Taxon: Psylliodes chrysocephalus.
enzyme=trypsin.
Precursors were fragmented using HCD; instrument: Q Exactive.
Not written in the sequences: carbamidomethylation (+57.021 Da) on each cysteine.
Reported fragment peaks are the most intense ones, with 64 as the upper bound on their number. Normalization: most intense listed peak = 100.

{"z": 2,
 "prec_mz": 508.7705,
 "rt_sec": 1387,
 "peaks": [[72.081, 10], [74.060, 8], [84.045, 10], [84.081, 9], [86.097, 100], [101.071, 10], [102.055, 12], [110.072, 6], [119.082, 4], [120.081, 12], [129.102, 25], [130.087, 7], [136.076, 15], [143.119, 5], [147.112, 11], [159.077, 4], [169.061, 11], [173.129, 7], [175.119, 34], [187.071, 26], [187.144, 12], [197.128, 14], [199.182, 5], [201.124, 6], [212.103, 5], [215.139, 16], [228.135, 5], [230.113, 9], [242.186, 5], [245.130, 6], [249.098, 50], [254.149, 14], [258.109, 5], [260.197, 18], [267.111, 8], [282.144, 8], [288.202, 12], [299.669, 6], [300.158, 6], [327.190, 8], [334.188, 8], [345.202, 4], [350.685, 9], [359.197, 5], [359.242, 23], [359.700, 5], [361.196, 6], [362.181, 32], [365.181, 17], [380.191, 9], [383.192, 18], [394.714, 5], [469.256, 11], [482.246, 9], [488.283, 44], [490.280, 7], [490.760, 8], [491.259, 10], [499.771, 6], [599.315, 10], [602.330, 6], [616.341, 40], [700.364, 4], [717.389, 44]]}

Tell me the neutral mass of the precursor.
Subtract 1.00728 from the m/z and multiply the result by 2: 1015.526 Da.

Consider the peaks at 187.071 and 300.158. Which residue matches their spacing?
Taking the difference yields 113.087, in agreement with leucine or isoleucine (L/I), residue mass 113.084.

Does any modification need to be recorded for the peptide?
No, none.

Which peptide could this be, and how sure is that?
EGLTQEALR (prob. 99%)

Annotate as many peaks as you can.
y1 175.119
y2 288.202
y3 359.242
y4 488.283
y5 616.341
y6 717.389
y6++ 359.197
b2 187.071
b3 300.158
y5-NH3 599.315
y5-H2O++ 299.669
y6-NH3 700.364
y6-NH3++ 350.685
b2-H2O 169.061
b3-H2O 282.144
b4-H2O 383.192
a1 102.055
a2 159.077
prec-H2O++ 499.771
internal LT-CO 187.144
internal LT-H2O 197.128
internal TQ-H2O 212.103
internal LT 215.139
internal TQ 230.113
internal QE 258.109
imm. T 74.060
imm. E-H2O 84.045
imm. L/I 86.097
imm. Q 101.071

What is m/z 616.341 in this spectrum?
Ion: y5. m/z: 616.341. Corresponds to the last 5 residues (QEALR), charge 1+.

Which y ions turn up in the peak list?
y1, y2, y3, y4, y5 and y6.